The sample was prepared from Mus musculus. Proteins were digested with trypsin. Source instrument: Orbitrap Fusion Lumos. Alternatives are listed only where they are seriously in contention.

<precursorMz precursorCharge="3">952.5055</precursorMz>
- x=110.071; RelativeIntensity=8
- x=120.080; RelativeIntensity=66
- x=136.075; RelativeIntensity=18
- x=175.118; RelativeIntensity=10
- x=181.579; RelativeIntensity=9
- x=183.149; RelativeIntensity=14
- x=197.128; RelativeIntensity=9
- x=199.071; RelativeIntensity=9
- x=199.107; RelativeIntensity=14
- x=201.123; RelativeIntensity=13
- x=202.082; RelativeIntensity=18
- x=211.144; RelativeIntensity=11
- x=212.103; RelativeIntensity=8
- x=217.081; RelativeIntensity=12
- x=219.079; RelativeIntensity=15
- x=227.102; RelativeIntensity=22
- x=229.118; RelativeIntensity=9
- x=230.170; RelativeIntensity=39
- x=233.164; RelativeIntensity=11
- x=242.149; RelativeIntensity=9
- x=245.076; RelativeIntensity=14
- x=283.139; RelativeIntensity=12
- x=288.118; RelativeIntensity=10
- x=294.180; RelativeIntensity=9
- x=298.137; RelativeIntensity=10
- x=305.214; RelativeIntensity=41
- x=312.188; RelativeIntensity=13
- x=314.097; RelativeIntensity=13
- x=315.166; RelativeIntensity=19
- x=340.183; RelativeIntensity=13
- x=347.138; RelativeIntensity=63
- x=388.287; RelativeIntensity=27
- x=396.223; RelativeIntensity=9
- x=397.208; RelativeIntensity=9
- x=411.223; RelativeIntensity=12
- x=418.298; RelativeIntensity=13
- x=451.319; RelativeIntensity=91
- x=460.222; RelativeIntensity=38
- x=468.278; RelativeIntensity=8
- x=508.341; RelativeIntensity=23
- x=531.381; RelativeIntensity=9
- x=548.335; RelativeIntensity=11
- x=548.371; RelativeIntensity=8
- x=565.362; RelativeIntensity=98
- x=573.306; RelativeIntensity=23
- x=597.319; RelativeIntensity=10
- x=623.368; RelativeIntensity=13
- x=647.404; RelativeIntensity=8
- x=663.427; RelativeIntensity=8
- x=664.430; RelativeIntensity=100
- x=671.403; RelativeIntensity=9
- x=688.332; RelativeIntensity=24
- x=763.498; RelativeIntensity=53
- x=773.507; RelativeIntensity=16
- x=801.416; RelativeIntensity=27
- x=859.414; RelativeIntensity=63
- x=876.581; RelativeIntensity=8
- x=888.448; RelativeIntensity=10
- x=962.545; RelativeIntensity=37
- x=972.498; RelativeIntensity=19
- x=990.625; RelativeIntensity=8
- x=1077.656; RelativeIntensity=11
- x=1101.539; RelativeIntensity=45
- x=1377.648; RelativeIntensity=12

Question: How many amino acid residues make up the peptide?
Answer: A total of 23 residues.

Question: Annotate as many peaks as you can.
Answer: 664.430: y3, 565.362: y2, 451.319: y1, 120.080: Imm-F, 347.138: b3, 763.498: y4, 305.214: whole tag, 460.222: b4, 801.416: b7, 688.332: b6, 573.306: b5, 315.166: internal LSN, 202.082: internal SN, 219.079: b2, 245.076: internal DE, 201.123: internal LS, 283.139: b3-CH4SO, 217.081: internal ES, 548.335: y2-NH3, 1077.656: y7, 888.448: b8, 288.118: internal SEA, 396.223: b4-CH4SO, 229.118: internal LD, 242.149: internal QL, 199.071: internal ES-H2O, 647.404: y3-NH3, 990.625: y6, 876.581: y5

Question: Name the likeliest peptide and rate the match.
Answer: M[+15.9949]AQLLDLSVDESEAFLSNLVVNK[+304.2071]
ID confidence: confident, 99%

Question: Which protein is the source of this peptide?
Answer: 26S proteasome non-ATPase regulatory subunit 12 (Psmd12, Q9D8W5), residues 378 to 400.